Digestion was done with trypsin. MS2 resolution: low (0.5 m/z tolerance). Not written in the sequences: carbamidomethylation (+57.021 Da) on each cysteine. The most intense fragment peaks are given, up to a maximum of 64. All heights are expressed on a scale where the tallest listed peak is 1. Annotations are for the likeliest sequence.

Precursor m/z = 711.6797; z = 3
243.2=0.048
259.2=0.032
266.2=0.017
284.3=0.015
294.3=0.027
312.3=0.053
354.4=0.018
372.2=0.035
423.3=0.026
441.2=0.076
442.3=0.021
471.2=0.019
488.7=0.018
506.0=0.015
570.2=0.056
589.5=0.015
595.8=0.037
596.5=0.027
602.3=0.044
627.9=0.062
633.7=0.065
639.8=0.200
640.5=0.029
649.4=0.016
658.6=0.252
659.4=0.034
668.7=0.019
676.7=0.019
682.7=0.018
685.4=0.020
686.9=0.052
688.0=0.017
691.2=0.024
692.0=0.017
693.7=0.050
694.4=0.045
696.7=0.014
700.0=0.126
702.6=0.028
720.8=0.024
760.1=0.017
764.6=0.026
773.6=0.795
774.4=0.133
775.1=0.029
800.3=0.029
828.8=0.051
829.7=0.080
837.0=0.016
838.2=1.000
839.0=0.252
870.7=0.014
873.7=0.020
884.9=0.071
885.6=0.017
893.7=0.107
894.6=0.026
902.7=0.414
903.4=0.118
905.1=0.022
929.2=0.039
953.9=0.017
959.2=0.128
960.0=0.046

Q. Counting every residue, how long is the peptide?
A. 18 residues in total.

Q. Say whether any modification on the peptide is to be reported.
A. No, nothing to report.

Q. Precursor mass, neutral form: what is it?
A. That works out to 2132.017 Da: (m/z − 1.00728) × 3.

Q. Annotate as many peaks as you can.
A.
ion	m/z
y2-17	259.2
b4-18	441.2
b4-18 13C	442.3
y16^3	639.8
y11^2	658.6
y13^2	773.6
b7-18	800.3
y14^2	838.2
y15-18^2	893.7
y15^2	902.7
y16^2	959.2

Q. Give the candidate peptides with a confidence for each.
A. ESLEEDDPELMSIIKQEK (confidence 99%)

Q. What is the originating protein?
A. Serine hydroxymethyltransferase (CGI_10008707, K1QCY0), residues 33 to 50; the same sequence is also encoded elsewhere (other genes: 1).

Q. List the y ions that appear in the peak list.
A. y11, y13, y14, y15 and y16.